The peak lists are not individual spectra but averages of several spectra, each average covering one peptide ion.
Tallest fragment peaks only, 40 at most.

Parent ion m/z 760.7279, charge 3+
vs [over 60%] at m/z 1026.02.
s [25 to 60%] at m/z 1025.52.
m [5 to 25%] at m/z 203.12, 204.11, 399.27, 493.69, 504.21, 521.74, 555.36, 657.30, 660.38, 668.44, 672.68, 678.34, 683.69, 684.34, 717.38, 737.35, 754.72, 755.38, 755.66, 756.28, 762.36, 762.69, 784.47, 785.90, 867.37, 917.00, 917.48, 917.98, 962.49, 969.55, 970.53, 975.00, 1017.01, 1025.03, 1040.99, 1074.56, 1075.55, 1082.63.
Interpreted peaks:
399.27,y4+
555.36,y5+ +R
668.44,y6+ +L
969.55,y8+ +WD
1082.63,y9+ +L
917.48,y16++
975.00,y17++ +D
1025.52,y18++ +T
504.21,b5+
493.69,b9++
1017.01,y18-NH3++
203.12,a2+
754.72,p-H2O+++
1026.02,y18++ 13C
Best hit: MVTDGTEN(deam)HLVLWDLRPLGL (firm, 99%)
Mods: deamidation on N8 | Chemical formula: C102H162N26O31S | Share of listed intensity explained: 56% | Cleavages seen: 10 of 19 | Residues whose order the peaks leave open: M1-V2, T6-H9, L10-V11, W13-D14, P17-L20

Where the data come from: Taxon: Zea mays. Tandem mass spectra were obtained by CID.